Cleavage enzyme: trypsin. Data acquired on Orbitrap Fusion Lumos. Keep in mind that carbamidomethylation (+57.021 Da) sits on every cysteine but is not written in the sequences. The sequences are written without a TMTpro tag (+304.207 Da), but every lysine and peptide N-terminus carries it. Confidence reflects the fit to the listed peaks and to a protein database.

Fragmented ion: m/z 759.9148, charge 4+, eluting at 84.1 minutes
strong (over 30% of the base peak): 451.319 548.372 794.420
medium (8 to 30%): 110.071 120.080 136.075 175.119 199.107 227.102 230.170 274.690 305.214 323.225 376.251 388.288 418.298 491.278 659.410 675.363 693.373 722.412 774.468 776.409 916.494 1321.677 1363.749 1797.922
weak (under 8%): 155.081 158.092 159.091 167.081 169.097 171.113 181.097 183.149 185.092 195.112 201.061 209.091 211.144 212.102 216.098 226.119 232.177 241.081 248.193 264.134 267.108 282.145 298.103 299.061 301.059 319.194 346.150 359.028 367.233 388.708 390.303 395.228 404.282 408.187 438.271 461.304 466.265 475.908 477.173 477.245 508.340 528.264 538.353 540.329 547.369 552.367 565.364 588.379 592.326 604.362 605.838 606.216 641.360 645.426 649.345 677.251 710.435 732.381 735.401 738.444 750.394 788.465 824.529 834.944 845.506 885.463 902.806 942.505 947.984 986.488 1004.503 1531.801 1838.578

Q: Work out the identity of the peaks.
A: 451.319 (y1), 548.372 (y2), 274.690 (y2^2+), 774.468 (y4), 845.506 (y5), 376.251 (b1), 491.278 (b2), 592.326 (b3), 693.373 (b4), 794.420 (b5), 1321.677 (b10), 834.944 (b13^2+), 1797.922 (b14), 947.984 (b15^2+), 659.410 (y3-18), 675.363 (b4-18), 776.409 (b5-18), 167.081 (PS-18 internal), 169.097 (AP internal), 171.113 (TP-28 internal), 181.097 (TP-18 internal), 183.149 (PI-28 internal), 185.092 (PS internal), 195.112 (PP internal), 199.107 (TP internal), 209.091 (EP-18 internal), 211.144 (PI internal), 227.102 (EP internal), 264.134 (PPS-18 internal), 267.108 (HE internal), 282.145 (PPS internal), 395.228 (PPSL internal), 466.265 (PPSLA internal), 477.245 (PIHE internal), 528.264 (PTTID internal), 110.071 (H immonium), 305.214 (intact tag)

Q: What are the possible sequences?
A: ADTTTPTTIDPIHEPPSLAPEPK 0.99

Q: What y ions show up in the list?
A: y1, y2, y4 and y5.

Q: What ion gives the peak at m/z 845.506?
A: m/z 845.506 represents y5, namely the last 5 residues (APEPK), charge 1+.

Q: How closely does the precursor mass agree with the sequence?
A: That is an error of -0.4 ppm, since the calculated m/z is 759.9151.

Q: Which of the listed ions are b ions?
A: b1, b2, b3, b4, b5, b10, b13, b14 and b15.